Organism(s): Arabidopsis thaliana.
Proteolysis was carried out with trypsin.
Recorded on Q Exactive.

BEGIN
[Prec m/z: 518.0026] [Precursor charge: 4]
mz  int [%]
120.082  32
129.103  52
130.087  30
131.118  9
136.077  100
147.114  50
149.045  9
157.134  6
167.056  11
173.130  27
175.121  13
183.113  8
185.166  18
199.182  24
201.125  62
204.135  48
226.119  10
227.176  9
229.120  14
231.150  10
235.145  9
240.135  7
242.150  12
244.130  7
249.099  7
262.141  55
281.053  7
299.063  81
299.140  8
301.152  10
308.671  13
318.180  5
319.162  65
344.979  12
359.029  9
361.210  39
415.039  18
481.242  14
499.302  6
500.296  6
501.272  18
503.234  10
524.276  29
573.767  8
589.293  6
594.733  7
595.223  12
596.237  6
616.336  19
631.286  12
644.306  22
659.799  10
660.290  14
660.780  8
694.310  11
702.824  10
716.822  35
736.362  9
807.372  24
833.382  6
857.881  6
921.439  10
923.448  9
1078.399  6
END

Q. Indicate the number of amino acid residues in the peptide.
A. Peptide length = 17 residues.

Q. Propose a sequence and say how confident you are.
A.
* ILQHEC[Carbamidomethyl]DHLDGNLYVDK (0.99)

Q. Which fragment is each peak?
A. 136.077 -> Imm-Y, 262.141 -> y2, 129.103 -> y1-H2O, 147.114 -> y1, 361.210 -> y3, 716.822 -> b12 2+, 130.087 -> y1-NH3, 524.276 -> y4, 199.182 -> a2, 631.286 -> b10 2+, 659.799 -> b11 2+, 923.448 -> y8, 227.176 -> b2, 573.767 -> b9 2+, 244.130 -> y2-H2O, 857.881 -> y14 2+

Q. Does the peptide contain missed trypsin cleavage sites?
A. No.

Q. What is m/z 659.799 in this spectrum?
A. The ion observed at m/z 659.799 is b11 2+. It represents the first 11 residues (ILQHECDHLDG), charge 2+.

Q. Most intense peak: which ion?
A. It is Imm-Y at m/z 136.077: the immonium ion of tyrosine.